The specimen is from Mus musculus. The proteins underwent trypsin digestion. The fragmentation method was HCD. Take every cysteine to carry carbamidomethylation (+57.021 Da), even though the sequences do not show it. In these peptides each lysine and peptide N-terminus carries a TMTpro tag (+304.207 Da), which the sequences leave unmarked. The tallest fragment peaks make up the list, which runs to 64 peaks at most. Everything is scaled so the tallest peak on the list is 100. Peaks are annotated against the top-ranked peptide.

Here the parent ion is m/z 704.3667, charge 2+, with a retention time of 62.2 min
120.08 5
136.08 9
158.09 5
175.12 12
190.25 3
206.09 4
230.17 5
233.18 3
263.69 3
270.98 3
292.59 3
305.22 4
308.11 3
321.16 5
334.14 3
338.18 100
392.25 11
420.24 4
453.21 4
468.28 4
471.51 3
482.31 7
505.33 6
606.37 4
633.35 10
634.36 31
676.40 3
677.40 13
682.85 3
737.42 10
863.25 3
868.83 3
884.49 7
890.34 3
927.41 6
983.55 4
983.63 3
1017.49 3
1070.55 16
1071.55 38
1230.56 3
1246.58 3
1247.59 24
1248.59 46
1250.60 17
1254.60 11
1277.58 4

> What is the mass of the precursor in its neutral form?
(m/z − 1.00728) × 2 = 1406.719 Da.

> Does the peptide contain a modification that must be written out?
None.

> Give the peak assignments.
175.12 is y1, 338.18 is y2, 453.21 is y3, 392.25 is b1, 505.33 is b2, 606.37 is b3, 737.42 is b4, 884.49 is b5, 1070.55 is b7, 158.09 is y1-NH3, 321.16 is y2-NH3, 334.14 is int(FAD), 120.08 is Imm-F, 136.08 is Imm-Y, 305.22 is intact tag

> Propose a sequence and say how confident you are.
SITMFADYR (very strong, 99%)

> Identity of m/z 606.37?
Assignment for m/z 606.37: b3, i.e. the first 3 residues (SIT), charge 1+.